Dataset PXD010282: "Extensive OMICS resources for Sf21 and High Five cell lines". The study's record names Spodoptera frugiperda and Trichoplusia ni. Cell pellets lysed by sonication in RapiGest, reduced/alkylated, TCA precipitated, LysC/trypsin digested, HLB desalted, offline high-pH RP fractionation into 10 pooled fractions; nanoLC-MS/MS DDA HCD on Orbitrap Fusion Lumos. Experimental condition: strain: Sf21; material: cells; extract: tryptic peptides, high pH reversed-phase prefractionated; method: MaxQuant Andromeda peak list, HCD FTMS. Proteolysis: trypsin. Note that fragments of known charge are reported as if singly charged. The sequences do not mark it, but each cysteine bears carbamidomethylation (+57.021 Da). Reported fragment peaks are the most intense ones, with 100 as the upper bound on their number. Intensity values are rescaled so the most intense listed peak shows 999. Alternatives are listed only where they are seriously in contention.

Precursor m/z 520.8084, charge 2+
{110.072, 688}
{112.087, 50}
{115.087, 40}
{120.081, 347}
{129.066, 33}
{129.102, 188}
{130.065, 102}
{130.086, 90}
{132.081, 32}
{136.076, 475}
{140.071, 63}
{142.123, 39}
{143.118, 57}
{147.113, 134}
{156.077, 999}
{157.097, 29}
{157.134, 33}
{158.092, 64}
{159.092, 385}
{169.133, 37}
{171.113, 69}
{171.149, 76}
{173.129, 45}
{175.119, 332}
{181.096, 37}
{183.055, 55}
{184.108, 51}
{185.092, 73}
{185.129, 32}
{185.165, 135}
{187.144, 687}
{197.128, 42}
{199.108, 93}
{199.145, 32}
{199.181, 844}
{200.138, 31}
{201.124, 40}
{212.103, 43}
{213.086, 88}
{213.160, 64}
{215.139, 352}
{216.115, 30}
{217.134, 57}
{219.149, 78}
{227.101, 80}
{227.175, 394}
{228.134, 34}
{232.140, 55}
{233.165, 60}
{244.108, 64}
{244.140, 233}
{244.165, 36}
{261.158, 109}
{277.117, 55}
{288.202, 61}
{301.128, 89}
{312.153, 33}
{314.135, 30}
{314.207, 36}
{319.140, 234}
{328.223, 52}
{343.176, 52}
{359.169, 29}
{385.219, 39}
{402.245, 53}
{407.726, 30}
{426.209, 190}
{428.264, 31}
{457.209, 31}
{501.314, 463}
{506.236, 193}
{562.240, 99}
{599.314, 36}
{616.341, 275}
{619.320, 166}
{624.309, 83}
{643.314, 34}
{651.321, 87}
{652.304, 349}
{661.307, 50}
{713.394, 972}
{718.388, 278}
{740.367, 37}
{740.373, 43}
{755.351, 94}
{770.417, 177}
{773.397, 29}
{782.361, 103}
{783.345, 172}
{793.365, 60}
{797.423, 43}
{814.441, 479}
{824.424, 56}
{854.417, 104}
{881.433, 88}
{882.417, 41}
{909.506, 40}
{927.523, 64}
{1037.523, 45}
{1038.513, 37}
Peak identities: y1 at 175.119 | y2 at 288.202 | y3 at 402.245 | y4 at 501.314 | y5 at 616.341 | y6 at 713.394 | y7 at 814.441 | y7++ at 407.726 | y8 at 927.523 | b2 at 227.175 | b3 at 328.223 | y1-NH3 at 158.092 | y3-NH3 at 385.219 | y5-NH3 at 599.314 | a2 at 199.181 | internal PDV at 312.153 | internal TPD at 314.135 | Imm-R-NH3 at 112.087
Matches:
  IITPDVNLR	0.99
Molecular formula: C46H81N13O14 | Precursor mass error: -0.3 ppm | Share of listed intensity explained: 30% | Backbone bonds with an ion: 8 of 8 | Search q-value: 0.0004 | Observed mass: 1039.602 Da | Order not fixed by the main ion series: none